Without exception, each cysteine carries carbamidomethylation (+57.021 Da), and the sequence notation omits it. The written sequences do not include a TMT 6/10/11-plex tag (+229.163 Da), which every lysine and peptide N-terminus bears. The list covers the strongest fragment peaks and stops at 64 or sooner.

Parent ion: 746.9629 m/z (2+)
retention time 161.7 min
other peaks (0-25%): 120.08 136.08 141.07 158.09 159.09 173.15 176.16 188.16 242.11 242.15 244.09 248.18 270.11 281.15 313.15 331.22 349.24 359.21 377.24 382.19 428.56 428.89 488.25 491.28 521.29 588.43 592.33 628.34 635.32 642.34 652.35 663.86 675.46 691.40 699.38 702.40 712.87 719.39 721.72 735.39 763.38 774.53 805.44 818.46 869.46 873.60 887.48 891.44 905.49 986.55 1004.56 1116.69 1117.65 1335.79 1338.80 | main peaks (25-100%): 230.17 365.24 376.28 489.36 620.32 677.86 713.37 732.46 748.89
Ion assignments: y1 +K (376.28), y2 +L (489.36), y3 +V (588.43), y4 +S (675.46), y5 +V (774.53), y6 +V (873.60), y8 +NE (1116.69), b1 +F (377.24), b2 +N (491.28), b3 +E (620.32), b4 +V (719.39), b5 +V (818.46), b6 +S (905.49), b7 +V (1004.56), b8 +L (1117.65), b6-H2O (887.48), b7-H2O (986.55), a1 (349.24), a3 (592.33), a4 (691.40), immonium F (120.08), intact tag (230.17)
Interpretation: FNEVVSVLK - 0.99
Mods: only the fixed ones
Error: +3.1 ppm
Explained intensity: 48%
Bonds covered: 8 of 8
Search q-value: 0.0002
Source protein: Unconventional myosin-VI (MYO6, Q9UM54)
Location: 853-861
Order taken from the database: none

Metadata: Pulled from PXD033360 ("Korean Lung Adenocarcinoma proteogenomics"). Source organism: Homo sapiens. Sample details: material: lung tissue; clinical group: never-smoker lung adenocarcinoma without EGFR or ALK alteration; extract: tryptic peptides, high-pH reversed-phase fraction, global proteome; fraction: 21. The digest was prepared with trypsin. Spectra were recorded on Q Exactive using HCD fragmentation.